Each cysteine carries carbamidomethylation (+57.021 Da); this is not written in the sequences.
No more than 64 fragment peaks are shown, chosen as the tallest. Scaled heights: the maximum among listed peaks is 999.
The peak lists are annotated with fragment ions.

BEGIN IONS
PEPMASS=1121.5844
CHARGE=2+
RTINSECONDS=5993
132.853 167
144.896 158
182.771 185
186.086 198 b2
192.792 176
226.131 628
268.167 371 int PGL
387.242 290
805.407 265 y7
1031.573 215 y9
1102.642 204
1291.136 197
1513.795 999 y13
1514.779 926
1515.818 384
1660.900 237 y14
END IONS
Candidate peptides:
1. NAEPGLFPWQALIVVEDTSR | 0.90
PTMs: none; Mass error: +5.0 ppm; Order taken from the database: N1-A2, E3-L6, P8-A11, V14-R20

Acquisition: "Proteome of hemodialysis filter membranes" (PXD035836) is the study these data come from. organism=Homo sapiens. Conditions of this sample: material: hemodialysis membrane eluate; clinical group: end stage renal disease; treatment: hemodialysis; extract: chaotropic buffer elution; time: day 5; method: Orbitrap Exploris 480 with FAIMS. Protein cleavage by trypsin. Fragmentation method: HCD.